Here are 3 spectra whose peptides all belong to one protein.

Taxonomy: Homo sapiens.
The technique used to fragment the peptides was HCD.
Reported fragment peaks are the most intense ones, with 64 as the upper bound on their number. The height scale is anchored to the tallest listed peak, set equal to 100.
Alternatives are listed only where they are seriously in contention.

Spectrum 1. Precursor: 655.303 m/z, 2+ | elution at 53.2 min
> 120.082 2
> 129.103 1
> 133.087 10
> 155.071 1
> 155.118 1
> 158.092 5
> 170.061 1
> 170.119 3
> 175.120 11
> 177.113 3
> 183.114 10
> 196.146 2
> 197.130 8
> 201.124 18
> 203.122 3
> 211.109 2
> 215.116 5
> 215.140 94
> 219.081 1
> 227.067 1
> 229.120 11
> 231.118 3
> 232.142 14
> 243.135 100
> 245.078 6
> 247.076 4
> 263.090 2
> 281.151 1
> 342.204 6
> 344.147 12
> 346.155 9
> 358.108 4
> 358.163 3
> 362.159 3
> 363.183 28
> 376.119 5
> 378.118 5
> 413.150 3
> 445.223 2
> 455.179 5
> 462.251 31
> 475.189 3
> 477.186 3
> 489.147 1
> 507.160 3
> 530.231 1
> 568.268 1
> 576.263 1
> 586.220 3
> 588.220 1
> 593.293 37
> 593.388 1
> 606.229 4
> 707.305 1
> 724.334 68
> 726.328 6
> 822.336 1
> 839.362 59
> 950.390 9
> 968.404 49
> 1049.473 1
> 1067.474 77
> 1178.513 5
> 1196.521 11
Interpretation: IEVEDMMVMGR
ID confidence: 0.99
Fragment ions: 175.120 = y1 +R | 232.142 = y2 +G | 363.183 = y3 +M | 462.251 = y4 +V | 593.293 = y5 +M | 724.334 = y6 +M | 839.362 = y7 +D | 968.404 = y8 +E | 1067.474 = y9 +V | 1196.521 = y10 +E | 243.135 = b2 +IE | 342.204 = b3 +V | 158.092 = y1-NH3 | 215.116 = y2-NH3 | 346.155 = y3-NH3 | 445.223 = y4-NH3 | 576.263 = y5-NH3 | 707.305 = y6-NH3 | 822.336 = y7-NH3 | 950.390 = y8-H2O | 1049.473 = y9-H2O | 1178.513 = y10-H2O | 568.268 = b5-H2O | 215.140 = a2 | 201.124 = internal EV-CO | 203.122 = internal MV-CO | 211.109 = internal EV-H2O | 219.081 = internal DM-CO | 227.067 = internal ED-H2O | 229.120 = internal EV | 231.118 = internal MV | 245.078 = internal ED | 247.076 = internal DM | 263.090 = internal MM | 344.147 = internal VED | 358.108 = internal EDM-H2O | 358.163 = internal EVE | 362.159 = internal MMV | 376.119 = internal EDM | 378.118 = internal DMM | 475.189 = internal VEDM | 477.186 = internal DMMV | 507.160 = internal EDMM

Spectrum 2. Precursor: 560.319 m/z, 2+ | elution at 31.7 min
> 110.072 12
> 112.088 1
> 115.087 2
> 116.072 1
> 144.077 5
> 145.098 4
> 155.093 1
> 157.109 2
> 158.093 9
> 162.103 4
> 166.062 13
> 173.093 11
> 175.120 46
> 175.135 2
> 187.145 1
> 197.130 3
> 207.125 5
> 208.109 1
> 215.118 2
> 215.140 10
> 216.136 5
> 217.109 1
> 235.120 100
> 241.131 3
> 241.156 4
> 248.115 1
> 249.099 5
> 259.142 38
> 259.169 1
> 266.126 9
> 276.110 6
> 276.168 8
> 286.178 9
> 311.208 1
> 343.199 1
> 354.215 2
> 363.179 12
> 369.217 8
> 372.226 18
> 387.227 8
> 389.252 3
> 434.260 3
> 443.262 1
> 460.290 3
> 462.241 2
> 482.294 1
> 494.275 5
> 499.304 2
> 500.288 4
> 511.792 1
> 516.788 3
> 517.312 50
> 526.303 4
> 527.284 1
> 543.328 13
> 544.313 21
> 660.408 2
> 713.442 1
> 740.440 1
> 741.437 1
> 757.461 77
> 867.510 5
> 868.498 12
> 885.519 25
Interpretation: PHQPVTAITR
ID confidence: 0.99
Fragment ions: 175.120 = y1 +R | 276.168 = y2 +T | 389.252 = y3 +I | 460.290 = y4 +A | 660.408 = y6 +VT | 757.461 = y7 +P | 885.519 = y8 +Q | 443.262 = y8^2 | 511.792 = y9^2 +H | 235.120 = b2 +PH | 363.179 = b3 +Q | 157.109 = y1-H2O | 158.093 = y1-NH3 | 259.142 = y2-NH3 | 372.226 = y3-NH3 | 543.328 = y5-H2O | 544.313 = y5-NH3 | 740.440 = y7-NH3 | 867.510 = y8-H2O | 868.498 = y8-NH3 | 434.260 = y8-H2O^2 | 217.109 = b2-H2O | 207.125 = a2 | 145.098 = internal TA-CO | 173.093 = internal TA | 187.145 = internal IT-CO | 197.130 = internal PV | 215.140 = internal IT | 266.126 = internal HQ | 286.178 = internal TAI | 369.217 = internal PVTA | 387.227 = internal TAIT | 110.072 = H immonium | 112.088 = R-NH3 immonium

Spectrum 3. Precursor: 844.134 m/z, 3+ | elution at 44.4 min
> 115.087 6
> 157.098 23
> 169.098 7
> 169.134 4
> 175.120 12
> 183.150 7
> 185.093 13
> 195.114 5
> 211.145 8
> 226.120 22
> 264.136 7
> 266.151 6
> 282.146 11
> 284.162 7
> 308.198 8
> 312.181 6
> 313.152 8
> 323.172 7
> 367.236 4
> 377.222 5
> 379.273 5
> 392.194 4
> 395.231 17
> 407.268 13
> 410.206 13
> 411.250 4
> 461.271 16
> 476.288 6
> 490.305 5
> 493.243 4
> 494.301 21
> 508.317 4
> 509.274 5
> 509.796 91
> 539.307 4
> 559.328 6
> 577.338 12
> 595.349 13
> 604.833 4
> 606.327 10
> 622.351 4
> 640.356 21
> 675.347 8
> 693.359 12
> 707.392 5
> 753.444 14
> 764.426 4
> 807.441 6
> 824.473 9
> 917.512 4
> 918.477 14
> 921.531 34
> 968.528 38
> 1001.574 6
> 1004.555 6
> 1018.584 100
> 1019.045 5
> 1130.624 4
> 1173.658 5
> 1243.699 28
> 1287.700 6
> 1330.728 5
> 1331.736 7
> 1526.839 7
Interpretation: SPPLVTPPQSPVSPQPPAITQVHR
ID confidence: 0.99
Fragment ions: 175.120 = y1 +R | 312.181 = y2 +H | 411.250 = y3 +V | 539.307 = y4 +Q | 640.356 = y5 +T | 753.444 = y6 +I | 377.222 = y6^2 | 824.473 = y7 +A | 921.531 = y8 +P | 461.271 = y8^2 | 1018.584 = y9 +P | 509.796 = y9^2 | 1243.699 = y11 +PQ | 622.351 = y11^2 | 1330.728 = y12 +S | 1526.839 = y14 +PV | 807.441 = y15^2 +S | 968.528 = y18^2 +PPQ | 1019.045 = y19^2 +T | 1173.658 = y22^2 +PLV | 185.093 = b2 +SP | 282.146 = b3 +P | 395.231 = b4 +L | 494.301 = b5 +V | 595.349 = b6 +T | 917.512 = b9 +PPQ | 1004.555 = b10 +S | 1287.700 = b13 +PVS | 264.136 = b3-H2O | 476.288 = b5-H2O | 577.338 = b6-H2O | 157.098 = a2 | 367.236 = a4 | 169.098 = internal PA | 183.150 = internal PL-CO | 195.114 = internal PP | 211.145 = internal PL | 226.120 = internal PQ | 266.151 = internal PPA | 284.162 = internal SPV | 308.198 = internal PPL | 313.152 = internal PQS | 323.172 = internal PPQ | 407.268 = internal PPLV | 410.206 = internal PPQS | 508.317 = internal PPLVT | 509.274 = internal PQSPV | 606.327 = internal PPQSPV | 1331.736 = y12 13C

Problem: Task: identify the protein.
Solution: Smoothelin-like protein 2 (SMTNL2, Q2TAL5).

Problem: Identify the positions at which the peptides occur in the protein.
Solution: PHQPVTAITR (193-202), SPPLVTPPQSPVSPQPPAITQVHR (269-292), IEVEDMMVMGR (429-439).

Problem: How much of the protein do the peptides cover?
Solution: Coverage = 45/461 residues = 10%.